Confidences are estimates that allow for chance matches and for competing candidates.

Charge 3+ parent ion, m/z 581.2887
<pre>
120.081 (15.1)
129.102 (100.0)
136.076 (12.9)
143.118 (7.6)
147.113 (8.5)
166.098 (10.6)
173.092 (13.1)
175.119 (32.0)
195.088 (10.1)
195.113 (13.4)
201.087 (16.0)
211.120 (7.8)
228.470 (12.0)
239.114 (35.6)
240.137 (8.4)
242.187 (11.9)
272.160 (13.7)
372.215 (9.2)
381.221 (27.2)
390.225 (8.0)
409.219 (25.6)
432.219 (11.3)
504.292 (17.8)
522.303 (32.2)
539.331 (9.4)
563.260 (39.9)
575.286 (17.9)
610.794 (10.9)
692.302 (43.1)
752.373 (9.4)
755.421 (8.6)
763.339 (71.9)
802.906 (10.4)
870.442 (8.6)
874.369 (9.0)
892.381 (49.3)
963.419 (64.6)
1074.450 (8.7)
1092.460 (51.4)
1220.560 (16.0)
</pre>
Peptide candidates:
  HTGILKEAEAEMQER (firm)
Mods: none | Molecular formula: C72H120N22O26S | Bond coverage: 12 of 14 | From protein: Protein MCM10 homolog (MCM10, Q7L590) | Protein positions: 741-755
Identified fragments: y6 at 763.339; y8 at 963.419; y9 at 1092.460; y7 at 892.381; y5 at 692.302; y4 at 563.260; b2 at 239.114; b5 at 522.303; y1 at 175.119; b7-H2O(2+) at 381.221; b4 at 409.219; p-H2O(3+) at 575.286; b5-H2O at 504.292; y10 at 1220.560; int. EA at 201.087; int. TGI at 272.160; int. EA-CO at 173.092; int. LK at 242.187; y3 at 432.219; y14(2+) at 802.906; y13(2+) at 752.373; y7-H2O at 874.369; y9-H2O at 1074.450; b7(2+) at 390.225; a2 at 211.120

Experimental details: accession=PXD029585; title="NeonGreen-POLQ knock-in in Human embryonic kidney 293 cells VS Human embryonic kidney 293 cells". The sample was sourced from Homo sapiens. The sample: strain: HEK-293T; material: nuclear extract; extract: mNeonGreen-Trap immunoprecipitation. The peptides result from digestion with trypsin. Spectra were acquired by HCD fragmentation; the instrument was Orbitrap Exploris 480.